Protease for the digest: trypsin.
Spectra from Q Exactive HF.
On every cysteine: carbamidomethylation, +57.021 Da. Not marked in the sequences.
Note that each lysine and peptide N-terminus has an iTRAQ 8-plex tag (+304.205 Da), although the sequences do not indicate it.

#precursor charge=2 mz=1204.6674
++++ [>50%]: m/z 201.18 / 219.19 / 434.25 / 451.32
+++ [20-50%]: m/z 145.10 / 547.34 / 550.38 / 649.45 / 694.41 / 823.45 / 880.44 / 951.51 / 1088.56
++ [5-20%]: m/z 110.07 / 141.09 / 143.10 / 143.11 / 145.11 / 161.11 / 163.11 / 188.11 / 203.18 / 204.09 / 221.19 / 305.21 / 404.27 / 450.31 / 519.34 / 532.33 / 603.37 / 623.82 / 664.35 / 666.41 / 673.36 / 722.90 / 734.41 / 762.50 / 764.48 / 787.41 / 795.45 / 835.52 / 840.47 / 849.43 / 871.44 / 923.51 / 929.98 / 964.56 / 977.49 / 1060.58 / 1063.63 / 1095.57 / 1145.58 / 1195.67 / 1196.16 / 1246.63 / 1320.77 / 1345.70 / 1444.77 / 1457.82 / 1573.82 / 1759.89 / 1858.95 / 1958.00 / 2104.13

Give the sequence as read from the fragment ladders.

The precursor's neutral mass is 2407.320 Da, given m/z 1204.6674 and charge 2+.

y series, C-terminal end first, starting from the mass of water plus a proton (19.018):
y1 451.32: +432.30 = K(+304.21)
y2 550.38: +99.06 = V
y3 649.45: +99.07 = V
y4 764.48: +115.03 = D
y5 835.52: +71.04 = A
y6 964.56: +129.04 = E
y7 1063.63: +99.07 = V
y(n) 1320.77: +257.14 = a mass that would fit R + T
y(n) 1457.82: +137.05 = H
Gap from the last y ion to MH+: 950.51 = a stretch that the mass alone does not identify

b series, read from the N-terminus, starting from a proton (1.007):
b1 434.25: +433.24 = E with the terminal +304.21
b2 547.34: +113.09 = L/I
b3 694.41: +147.07 = F
b4 823.45: +129.04 = E
b5 951.51: +128.06 = Q
b6 1088.56: +137.05 = H
b7 1145.58: +57.02 = G
b8 1246.63: +101.05 = T
b9 1345.70: +99.07 = V
b10 1444.77: +99.07 = V
b11 1573.82: +129.05 = E
b(n) 1759.89: +186.07 = a mass that would fit W, or A + D, or E + G
b(n) 1858.95: +99.06 = V
b(n) 1958.00: +99.05 = V
Beyond the last b ion, up to the whole peptide (MH+, less water): 432.32 = K(+304.21)

Spectrum assigned to ELFEQHGTVVEADVVK (calc. 2407.321 Da). Caveat: nothing in these steps tells L from I.

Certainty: 0.99
Labelled peaks: 110.07 (H immonium); 434.25 (b1+); 451.32 (y1+); 519.34 (a2+); 547.34 (b2+); 550.38 (y2+); 623.82 (b8++); 649.45 (y3+); 664.35 (b9-H2O++); 666.41 (a3+); 673.36 (b9++); 694.41 (b3+); 722.90 (b10++); 764.48 (y4+); 787.41 (b11++); 795.45 (a4+); 823.45 (b4+); 835.52 (y5+); 871.44 (b13-H2O++); 880.44 (b13++); 923.51 (a5+); 929.98 (b14++); 951.51 (b5+); 964.56 (y6+); 1063.63 (y7+); 1088.56 (b6+); 1145.58 (b7+); 1196.16 (parent-NH3++); 1246.63 (b8+); 1320.77 (y10+); 1345.70 (b9+); 1444.77 (b10+); 1457.82 (y11+); 1573.82 (b11+); 1759.89 (b13+); 1858.95 (b14+); 1958.00 (b15+)